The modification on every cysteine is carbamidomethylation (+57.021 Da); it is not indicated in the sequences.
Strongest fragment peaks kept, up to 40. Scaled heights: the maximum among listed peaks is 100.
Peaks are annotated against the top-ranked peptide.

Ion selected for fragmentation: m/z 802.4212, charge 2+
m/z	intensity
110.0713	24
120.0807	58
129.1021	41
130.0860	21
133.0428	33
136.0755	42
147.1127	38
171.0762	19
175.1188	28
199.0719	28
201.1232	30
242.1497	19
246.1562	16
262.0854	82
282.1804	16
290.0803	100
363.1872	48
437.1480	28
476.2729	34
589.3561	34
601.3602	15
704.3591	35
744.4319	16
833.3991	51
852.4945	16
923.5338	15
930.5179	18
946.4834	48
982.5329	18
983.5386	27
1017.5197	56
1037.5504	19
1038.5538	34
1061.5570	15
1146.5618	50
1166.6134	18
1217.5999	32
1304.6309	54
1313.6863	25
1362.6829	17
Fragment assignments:
175.1188  y1
246.1562  y2
704.3591  y6
833.3991  y7
946.4834  y8
1017.5197  y9
1146.5618  y10
1217.5999  y11
1304.6309  y12
201.1232  b2
282.1804  b3-18
Top candidate: LSVSAEALESELEAR
Posterior probability: 0.90
Monoisotopic mass: 1602.8101 Da
Matched intensity: 32%
Cleavages seen: 10 of 14
Taxon: Mus musculus
Neutral mass: 1602.828 Da

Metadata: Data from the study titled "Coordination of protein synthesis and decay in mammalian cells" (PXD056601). The sample was sourced from Mus musculus. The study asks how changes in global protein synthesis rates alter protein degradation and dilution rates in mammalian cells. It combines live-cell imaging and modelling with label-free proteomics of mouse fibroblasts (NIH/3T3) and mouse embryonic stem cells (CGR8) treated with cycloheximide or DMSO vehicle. Digestion was done with trypsin. The peptide ions were fragmented by HCD; the mass spectrometer was Orbitrap Exploris 480.